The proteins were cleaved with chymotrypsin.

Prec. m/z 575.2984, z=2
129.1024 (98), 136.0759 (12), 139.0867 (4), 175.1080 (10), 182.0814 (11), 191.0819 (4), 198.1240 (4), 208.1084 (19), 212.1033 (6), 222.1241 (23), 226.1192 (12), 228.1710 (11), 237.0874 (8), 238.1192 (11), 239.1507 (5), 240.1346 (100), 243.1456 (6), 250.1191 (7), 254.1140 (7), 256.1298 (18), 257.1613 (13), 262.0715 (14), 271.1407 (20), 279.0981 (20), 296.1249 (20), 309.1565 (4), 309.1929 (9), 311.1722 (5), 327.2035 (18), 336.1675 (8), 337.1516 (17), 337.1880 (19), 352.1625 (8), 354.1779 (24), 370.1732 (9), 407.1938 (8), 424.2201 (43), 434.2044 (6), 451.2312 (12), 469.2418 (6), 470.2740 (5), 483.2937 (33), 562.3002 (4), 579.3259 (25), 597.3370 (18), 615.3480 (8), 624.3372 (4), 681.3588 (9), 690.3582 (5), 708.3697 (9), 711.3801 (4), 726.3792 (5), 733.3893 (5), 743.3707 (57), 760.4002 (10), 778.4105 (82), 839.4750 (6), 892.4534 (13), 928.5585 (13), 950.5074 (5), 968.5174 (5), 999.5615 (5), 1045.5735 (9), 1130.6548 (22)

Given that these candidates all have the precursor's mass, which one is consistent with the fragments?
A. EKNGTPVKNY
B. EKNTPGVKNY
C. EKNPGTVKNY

C, namely EKNPGTVKNY.

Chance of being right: 99%
Interpreted peaks:
imm(Y)	136.0759
y1	182.0814
int(PGT-H2O)	238.1192
b2-H2O	240.1346
int(PGT)	256.1298
y2-NH3	279.0981
y2	296.1249
b3-H2O	354.1779
int(NPGT)	370.1732
y3-NH3	407.1938
y3	424.2201
b4-H2O	451.2312
b4	469.2418
int(PGTVK)	483.2937
int(PGTVKN)	597.3370
y5	624.3372
y6	681.3588
b7-H2O	708.3697
b7	726.3792
y7-H2O	760.4002
y7	778.4105
y8	892.4534
b9-H2O	950.5074
b9	968.5174